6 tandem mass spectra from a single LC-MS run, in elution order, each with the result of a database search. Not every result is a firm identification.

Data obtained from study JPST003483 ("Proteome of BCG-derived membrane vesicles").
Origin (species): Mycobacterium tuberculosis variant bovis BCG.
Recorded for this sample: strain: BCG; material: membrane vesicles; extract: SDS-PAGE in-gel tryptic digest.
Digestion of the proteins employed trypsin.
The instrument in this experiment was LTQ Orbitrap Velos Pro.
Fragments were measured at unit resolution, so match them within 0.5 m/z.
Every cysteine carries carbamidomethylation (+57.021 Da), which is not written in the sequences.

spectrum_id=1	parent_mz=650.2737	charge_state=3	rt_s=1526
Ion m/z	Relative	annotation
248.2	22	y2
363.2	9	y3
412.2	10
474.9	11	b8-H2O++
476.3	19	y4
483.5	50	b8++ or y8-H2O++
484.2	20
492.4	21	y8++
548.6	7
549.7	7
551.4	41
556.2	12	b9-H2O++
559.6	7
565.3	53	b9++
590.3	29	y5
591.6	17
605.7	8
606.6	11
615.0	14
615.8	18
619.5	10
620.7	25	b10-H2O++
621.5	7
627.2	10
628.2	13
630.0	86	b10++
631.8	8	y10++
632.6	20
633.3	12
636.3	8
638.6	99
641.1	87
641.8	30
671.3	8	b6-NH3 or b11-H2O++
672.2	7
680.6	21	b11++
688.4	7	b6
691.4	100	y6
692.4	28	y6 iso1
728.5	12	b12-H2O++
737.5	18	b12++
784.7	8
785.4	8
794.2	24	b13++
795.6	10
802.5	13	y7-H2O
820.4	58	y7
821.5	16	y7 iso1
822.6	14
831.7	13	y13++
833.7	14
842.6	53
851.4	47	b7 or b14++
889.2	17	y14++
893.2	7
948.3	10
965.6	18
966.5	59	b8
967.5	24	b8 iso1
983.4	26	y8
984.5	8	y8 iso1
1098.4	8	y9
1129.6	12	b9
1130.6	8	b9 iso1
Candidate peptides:
1. N[Deamidated]GDDREYDYETNIDTK 80%

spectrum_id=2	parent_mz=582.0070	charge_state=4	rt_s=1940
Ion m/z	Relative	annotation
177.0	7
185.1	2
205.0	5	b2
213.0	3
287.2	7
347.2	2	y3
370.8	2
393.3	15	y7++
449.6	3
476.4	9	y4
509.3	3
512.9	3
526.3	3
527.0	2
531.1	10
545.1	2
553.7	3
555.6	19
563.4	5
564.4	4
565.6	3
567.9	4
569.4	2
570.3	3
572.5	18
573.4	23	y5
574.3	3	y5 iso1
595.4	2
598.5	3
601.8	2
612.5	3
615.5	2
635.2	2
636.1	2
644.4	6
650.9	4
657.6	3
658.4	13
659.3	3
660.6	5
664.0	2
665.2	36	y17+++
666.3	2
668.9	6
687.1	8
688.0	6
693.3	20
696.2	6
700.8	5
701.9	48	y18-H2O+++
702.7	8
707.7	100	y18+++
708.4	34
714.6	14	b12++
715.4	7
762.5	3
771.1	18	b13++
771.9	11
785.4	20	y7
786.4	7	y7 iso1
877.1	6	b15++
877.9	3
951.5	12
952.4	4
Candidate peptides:
1. GFQSIHESDM[Oxidation]LLLPDPETAR, carrying an iron(III) ion in place of three protons (+52.911 Da) at an undetermined site 90%

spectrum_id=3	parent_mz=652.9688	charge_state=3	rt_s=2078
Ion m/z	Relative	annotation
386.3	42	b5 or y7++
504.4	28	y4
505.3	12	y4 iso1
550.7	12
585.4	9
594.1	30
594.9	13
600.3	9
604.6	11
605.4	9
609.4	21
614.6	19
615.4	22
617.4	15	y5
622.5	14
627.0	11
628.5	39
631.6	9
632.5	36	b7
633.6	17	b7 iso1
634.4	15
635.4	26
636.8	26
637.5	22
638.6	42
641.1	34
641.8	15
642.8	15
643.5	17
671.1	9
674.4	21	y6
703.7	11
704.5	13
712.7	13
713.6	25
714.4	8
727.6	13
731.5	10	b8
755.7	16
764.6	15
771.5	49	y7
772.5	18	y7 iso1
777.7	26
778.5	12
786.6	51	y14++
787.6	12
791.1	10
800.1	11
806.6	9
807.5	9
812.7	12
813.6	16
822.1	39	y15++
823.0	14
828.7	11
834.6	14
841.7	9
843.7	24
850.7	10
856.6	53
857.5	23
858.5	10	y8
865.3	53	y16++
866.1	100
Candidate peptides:
1. GGISAFVVEADSPGITVER plus an iron(III) ion in place of three protons (+52.911 Da), site not determined 90%

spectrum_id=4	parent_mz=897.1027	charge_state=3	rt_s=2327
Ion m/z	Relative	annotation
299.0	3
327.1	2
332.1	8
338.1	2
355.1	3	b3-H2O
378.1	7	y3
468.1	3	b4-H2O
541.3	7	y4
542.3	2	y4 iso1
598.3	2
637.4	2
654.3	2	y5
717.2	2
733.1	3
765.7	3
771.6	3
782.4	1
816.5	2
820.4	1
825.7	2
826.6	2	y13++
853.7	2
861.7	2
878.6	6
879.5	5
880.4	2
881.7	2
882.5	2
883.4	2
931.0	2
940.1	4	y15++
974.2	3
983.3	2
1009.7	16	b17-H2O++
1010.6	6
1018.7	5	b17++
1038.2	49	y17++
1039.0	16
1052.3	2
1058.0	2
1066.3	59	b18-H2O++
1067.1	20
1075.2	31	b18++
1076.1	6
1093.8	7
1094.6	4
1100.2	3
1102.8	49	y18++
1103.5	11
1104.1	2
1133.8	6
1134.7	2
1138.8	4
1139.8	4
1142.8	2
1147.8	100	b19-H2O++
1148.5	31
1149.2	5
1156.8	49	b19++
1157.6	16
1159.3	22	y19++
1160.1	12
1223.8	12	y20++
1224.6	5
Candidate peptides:
1. ENEIEPVNIRPHPYEFALYYD[Dehydrated]V 60%
2. ENEIEPVNIRPHPYE[Dehydrated]FALYYDV 10%

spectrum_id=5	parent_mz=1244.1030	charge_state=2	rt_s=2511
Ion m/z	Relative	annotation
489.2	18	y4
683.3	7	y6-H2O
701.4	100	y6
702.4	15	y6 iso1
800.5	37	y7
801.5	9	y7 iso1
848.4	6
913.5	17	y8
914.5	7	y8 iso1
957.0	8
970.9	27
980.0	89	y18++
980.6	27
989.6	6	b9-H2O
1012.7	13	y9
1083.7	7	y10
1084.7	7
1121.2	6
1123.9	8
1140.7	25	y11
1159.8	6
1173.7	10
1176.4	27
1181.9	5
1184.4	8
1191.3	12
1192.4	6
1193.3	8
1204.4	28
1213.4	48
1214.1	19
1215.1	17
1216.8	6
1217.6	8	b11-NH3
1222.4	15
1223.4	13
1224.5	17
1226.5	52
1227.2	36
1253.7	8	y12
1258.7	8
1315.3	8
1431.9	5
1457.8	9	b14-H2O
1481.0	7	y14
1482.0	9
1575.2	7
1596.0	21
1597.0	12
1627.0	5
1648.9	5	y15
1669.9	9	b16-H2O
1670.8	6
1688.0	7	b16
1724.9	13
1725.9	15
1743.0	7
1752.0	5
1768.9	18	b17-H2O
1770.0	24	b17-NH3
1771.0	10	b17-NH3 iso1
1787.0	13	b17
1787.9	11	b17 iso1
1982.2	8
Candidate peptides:
1. ELTADPLVDQVIGAVIVPDQGER plus an iron(III) ion in place of three protons (+52.911 Da), site not determined 90%

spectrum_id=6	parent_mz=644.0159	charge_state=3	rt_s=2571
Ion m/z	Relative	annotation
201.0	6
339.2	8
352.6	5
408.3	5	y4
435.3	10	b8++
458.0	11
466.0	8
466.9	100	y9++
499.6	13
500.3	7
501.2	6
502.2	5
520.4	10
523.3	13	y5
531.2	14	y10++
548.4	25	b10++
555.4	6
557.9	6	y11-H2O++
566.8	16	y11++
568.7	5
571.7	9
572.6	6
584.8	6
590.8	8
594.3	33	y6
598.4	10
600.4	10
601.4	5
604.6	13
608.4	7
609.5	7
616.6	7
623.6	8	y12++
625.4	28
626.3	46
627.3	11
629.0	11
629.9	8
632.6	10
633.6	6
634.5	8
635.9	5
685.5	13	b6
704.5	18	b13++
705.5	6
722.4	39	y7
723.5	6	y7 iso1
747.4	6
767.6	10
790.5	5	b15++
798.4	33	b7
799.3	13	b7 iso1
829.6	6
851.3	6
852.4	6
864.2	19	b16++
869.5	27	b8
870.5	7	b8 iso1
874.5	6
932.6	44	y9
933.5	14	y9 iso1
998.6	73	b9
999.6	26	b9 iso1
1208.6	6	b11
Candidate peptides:
1. LPVFDLIAEPLQAN[Deamidated]GFGK 98%